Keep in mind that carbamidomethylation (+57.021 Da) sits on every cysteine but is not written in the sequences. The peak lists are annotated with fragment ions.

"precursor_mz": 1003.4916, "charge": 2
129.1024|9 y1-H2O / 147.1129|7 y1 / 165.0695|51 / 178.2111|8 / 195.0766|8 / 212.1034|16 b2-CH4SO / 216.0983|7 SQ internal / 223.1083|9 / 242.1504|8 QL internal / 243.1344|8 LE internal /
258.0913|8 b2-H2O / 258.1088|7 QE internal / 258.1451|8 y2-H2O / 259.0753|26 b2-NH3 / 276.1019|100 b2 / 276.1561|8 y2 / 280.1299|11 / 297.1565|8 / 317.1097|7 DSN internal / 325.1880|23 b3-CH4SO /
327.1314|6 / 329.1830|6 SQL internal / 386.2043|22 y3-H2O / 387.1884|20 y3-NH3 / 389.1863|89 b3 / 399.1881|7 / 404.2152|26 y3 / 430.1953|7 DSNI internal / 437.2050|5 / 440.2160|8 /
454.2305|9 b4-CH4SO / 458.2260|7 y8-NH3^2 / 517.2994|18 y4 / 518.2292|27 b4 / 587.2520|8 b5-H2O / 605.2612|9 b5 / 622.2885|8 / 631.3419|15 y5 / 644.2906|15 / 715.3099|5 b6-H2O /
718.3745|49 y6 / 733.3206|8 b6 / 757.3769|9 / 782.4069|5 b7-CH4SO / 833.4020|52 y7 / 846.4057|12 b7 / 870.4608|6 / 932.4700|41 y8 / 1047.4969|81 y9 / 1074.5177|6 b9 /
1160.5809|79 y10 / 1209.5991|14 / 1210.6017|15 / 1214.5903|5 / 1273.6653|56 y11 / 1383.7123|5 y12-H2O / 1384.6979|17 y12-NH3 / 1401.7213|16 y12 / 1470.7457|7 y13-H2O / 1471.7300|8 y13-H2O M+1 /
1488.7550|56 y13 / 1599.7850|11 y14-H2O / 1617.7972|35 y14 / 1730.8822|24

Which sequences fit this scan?
M(ox)QLESQLLDVDSNIQEK
Probability: 0.99

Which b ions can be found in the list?
b2, b3, b4, b5, b6, b7 and b9.

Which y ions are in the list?
y1, y2, y3, y4, y5, y6, y7, y8, y9, y10, y11, y12, y13 and y14.

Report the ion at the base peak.
The ion at m/z 276.1019 is b2, corresponding to the first 2 residues (MQ), charge 1+.